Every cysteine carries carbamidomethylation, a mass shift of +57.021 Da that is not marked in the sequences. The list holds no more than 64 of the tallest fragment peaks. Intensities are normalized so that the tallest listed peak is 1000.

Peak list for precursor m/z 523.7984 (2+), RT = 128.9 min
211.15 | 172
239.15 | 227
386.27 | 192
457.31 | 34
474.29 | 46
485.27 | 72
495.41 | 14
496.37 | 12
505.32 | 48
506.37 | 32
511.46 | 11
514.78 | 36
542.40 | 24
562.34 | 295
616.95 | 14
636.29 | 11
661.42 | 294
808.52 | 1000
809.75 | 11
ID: not identified
Precursor neutral mass: 1045.582 Da

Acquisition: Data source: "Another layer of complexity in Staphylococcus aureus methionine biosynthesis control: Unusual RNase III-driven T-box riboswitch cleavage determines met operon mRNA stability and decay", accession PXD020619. The sample analysed here came from Staphylococcus aureus subsp. aureus str. Newman. Proteolytic enzyme: trypsin. MS/MS fragmentation: CID. Fragment m/z values are accurate only to about 0.5.